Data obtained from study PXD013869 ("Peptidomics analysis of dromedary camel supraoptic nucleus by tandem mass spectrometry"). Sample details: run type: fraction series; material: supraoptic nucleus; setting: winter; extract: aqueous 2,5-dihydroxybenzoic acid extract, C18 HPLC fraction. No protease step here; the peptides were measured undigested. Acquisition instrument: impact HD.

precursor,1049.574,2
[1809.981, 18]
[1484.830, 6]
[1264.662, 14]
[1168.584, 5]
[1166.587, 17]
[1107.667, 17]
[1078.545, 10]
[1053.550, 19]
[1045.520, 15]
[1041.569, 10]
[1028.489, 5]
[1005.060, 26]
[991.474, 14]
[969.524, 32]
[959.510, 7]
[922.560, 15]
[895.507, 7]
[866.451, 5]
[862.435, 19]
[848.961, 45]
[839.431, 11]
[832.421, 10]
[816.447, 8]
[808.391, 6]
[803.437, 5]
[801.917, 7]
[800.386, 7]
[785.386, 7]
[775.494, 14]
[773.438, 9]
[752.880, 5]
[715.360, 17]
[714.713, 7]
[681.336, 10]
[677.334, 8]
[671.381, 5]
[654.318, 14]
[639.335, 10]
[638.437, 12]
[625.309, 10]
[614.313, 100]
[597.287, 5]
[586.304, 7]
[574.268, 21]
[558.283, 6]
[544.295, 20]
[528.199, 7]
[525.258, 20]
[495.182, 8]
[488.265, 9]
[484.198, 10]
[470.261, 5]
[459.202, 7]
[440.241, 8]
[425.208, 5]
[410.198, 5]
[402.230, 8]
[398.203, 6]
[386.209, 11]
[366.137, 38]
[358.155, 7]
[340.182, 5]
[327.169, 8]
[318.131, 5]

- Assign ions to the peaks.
  y4 402.230
y6-NH3 597.287
y6 614.313
b6 638.437
y7 715.360
b7 775.494
y14-NH3 2+ 800.386
b15 2+ 848.961
y8 862.435
b8 922.560
b17 2+ 969.524
y9 991.474
b18 2+ 1005.060
b10 1107.667
b13 1484.830
b16 1809.981

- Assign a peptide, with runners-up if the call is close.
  {"VVVLARHFGKEFTPDLQAA": "99%"}